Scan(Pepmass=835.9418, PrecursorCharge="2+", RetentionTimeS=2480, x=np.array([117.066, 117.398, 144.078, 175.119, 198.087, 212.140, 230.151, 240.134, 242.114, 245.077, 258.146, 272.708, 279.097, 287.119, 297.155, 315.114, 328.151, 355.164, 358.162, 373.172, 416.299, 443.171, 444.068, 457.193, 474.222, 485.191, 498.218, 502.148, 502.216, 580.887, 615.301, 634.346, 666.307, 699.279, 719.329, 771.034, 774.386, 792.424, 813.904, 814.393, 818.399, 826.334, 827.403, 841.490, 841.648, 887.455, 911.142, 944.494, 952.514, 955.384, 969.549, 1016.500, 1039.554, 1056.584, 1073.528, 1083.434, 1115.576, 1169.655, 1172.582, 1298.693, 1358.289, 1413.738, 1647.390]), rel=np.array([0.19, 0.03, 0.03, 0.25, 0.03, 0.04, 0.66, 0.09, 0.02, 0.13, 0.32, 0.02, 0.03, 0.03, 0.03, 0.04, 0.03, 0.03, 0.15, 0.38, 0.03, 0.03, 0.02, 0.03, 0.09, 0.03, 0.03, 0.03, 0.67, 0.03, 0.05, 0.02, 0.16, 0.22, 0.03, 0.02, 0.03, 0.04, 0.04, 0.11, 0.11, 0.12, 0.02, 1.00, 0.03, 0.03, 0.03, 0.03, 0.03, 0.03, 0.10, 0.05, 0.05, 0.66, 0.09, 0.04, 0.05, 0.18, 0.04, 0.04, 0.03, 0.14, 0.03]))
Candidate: [Carbamidomethyl]-SLDEISQPAQELKR
Confidence in the match: 60%
Neutral mass: 1669.869 Da
Fragment ions: {"a1": 117.066, "y1": 175.119, "a2": 230.151, "b2-H2O": 240.134, "internal DE": 245.077, "b2": 258.146, "internal QPA": 297.155, "b3-H2O": 355.164, "internal LDE": 358.162, "b3": 373.172, "y3": 416.299, "a4": 474.222, "b4": 502.216, "b5": 615.301, "y7": 841.490, "y8-NH3": 952.514, "y8": 969.549, "y9-NH3": 1039.554, "y9": 1056.584, "y10": 1169.655, "y12": 1413.738}

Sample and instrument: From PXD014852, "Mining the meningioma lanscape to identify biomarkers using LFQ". The material is from Homo sapiens. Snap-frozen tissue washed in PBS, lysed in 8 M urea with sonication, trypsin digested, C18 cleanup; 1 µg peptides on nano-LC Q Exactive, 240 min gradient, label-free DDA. Conditions of this sample: material: brain tumor tissue; clinical group: meningioma. Proteins were cut into peptides with trypsin. Instrument: Q Exactive; fragmentation: HCD.